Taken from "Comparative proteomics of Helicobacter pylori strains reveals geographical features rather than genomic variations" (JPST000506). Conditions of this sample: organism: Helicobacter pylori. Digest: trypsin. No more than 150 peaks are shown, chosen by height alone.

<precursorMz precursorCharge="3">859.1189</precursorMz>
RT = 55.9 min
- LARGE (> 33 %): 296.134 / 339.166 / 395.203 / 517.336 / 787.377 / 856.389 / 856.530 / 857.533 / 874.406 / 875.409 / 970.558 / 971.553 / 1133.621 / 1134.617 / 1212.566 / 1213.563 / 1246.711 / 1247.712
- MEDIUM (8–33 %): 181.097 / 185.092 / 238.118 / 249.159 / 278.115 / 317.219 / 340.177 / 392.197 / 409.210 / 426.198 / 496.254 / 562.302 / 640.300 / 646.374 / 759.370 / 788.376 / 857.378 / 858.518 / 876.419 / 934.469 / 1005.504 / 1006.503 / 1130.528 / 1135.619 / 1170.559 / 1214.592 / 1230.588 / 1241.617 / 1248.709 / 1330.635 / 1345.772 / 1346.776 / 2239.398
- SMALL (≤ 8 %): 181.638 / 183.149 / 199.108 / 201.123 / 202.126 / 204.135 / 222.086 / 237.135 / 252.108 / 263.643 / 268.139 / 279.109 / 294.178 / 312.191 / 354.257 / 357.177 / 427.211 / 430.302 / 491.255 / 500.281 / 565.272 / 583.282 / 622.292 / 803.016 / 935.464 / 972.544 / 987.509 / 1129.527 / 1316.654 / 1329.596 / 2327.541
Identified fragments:
y3+ +GLK: 317.219
y4+ +I: 430.302
y5+ +S: 517.336
y6+ +E: 646.374
y8+ +PI: 856.530
y9+ +N: 970.558
y10+ +Y: 1133.621
y11+ +L: 1246.711
y12+ +V: 1345.772
b2+ +(+57.02)-TH: 296.134
b3+ +V: 395.203
b4+ +T: 496.254
b5+ +S: 583.282
b6+ +G: 640.300
b7+ +F: 787.377
b8+ +S: 874.406
b11+ +PSA: 1129.527
b11++: 565.272
b12+ +T: 1230.588
b6-H2O+: 622.292
b8-H2O+: 856.389
b12-H2O+: 1212.566
a2+: 268.139
a7+: 759.370
int SP: 185.092
int VT: 201.123
int HV: 237.135
int YN: 278.115
int PSAT: 357.177
b7+ 13C: 788.376
b8-H2O+ 13C: 857.378
y8+ 13C: 857.533
b8+ 13C: 875.409
b8+ 13C2: 876.419
y9+ 13C: 971.553
y9+ 13C2: 972.544
y10+ 13C: 1134.617
y10+ 13C2: 1135.619
b12-H2O+ 13C: 1213.563
y11+ 13C: 1247.712
y11+ 13C2: 1248.709
y12+ 13C: 1346.776
Candidate: (+57.02)-THVTSGFSPSATVLYNPIESIGLK
Reliability: weak
Could also be: TH(+57.02)VTSGFSPSATVLYNPIESIGLK, very weak
Observed mass: 2574.335 Da